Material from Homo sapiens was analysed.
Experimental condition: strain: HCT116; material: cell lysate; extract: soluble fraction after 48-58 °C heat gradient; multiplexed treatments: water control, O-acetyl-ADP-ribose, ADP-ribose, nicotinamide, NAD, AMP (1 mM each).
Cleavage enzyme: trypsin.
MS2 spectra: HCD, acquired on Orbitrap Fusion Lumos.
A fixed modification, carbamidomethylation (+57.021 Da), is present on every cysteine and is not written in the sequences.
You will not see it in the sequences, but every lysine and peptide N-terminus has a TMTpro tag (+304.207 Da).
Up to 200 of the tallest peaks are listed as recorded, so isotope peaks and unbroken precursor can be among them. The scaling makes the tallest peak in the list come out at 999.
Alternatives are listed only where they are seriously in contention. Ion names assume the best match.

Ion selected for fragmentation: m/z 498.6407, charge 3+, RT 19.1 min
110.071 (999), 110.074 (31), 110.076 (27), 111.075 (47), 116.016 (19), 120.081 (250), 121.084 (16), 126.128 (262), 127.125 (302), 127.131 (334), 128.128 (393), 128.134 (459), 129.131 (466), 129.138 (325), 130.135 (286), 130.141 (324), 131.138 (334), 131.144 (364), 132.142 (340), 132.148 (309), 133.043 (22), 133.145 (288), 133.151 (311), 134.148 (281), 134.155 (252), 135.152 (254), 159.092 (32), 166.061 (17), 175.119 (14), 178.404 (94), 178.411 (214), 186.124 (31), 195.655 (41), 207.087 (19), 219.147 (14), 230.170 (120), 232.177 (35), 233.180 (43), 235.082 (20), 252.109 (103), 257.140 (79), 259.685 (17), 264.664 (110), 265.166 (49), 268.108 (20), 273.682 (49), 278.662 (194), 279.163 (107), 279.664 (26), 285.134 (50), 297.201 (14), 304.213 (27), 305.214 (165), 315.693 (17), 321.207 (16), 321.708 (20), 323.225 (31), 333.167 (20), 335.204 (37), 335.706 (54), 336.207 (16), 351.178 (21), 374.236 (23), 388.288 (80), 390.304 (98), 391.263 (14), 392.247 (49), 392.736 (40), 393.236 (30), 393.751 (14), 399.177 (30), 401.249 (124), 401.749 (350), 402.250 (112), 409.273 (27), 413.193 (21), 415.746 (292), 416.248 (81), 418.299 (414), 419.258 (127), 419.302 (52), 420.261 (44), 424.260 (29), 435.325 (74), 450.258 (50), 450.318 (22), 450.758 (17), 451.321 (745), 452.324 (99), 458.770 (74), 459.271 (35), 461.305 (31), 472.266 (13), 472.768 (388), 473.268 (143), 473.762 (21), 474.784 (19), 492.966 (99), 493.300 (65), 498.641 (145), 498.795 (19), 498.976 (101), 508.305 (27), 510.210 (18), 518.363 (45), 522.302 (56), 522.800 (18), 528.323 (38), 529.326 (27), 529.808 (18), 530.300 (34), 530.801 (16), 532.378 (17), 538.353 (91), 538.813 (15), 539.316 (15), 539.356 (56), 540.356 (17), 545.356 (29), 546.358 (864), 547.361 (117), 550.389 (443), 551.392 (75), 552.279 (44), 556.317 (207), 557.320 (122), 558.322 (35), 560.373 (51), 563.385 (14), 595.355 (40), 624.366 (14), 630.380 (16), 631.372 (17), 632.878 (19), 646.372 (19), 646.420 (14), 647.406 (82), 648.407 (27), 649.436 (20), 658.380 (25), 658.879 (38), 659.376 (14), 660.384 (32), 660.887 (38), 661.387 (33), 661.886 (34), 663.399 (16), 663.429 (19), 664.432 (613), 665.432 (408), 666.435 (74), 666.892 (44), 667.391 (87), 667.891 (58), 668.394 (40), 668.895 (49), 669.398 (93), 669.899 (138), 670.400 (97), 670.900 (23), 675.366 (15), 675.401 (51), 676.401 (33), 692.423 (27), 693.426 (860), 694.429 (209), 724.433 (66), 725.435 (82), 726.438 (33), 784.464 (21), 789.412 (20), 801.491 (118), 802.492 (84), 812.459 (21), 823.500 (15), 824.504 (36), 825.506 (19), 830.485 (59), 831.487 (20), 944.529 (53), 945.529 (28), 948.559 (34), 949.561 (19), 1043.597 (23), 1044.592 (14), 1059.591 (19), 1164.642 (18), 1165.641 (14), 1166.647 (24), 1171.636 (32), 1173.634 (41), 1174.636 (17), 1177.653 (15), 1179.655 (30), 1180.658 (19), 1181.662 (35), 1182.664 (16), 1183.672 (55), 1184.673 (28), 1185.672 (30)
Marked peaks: immonium H 110.071, immonium H iso1 111.075, immonium F 120.081, immonium F iso1 121.084, reporter 126.128, reporter 127.125, reporter 127.131, reporter 128.128, reporter 128.134, reporter 129.131, reporter 129.138, reporter 130.135, reporter 130.141, reporter 131.138, reporter 131.144, reporter 132.142, reporter 132.148, reporter 133.145, reporter 133.151, reporter 134.148, reporter 134.155, reporter 135.152, internal HN 252.109, internal FH-CO 257.140, internal FH 285.134, tag ion 305.214, internal HNV 351.178, a1 390.304, y4-NH3(2+) 392.736, y4-NH3(2+) iso1 393.236, internal FHN 399.177, y4(2+) 401.249, internal QFH 413.193, b4(2+) 415.746, b4(2+) iso1 416.248, b1 418.299, b1 iso1 419.302, y1 451.321, y1 iso1 452.324, b5(2+) 472.768, b5(2+) iso1 473.268, y5(2+) 474.784, parent-NH3(3+) 492.966, parent-NH3(3+) iso1 493.300, parent(3+) 498.641, parent(3+) iso1 498.976, a2 518.363, b6(2+) 522.302, b6(2+) iso1 522.800, y6-NH3(2+) 530.300, y6-NH3(2+) iso1 530.801, y2-H2O 532.378, y6(2+) 538.813, y6(2+) iso1 539.316, b2 546.358, b2 iso1 547.361, y2 550.389, y2 iso1 551.392, y3-H2O 646.420, y3-NH3 647.406, y3-NH3 iso1 648.407, y3 664.432, y3 iso1 665.432, y3 iso2 666.435, b3 693.426, b3 iso1 694.429, y4-NH3 784.464, y4 801.491, a4 802.492, b4 830.485, b4 iso1 831.487, b5 944.529, b5 iso1 945.529, y5 948.559, y5 iso1 949.561, b6 1043.597, b6 iso1 1044.592, y6-NH3 1059.591
Likeliest peptide: LQFHNVK
Assignment confidence: leaning
Could also be: IQFHNVK (doubtful)
I/L variants: identical fragment masses.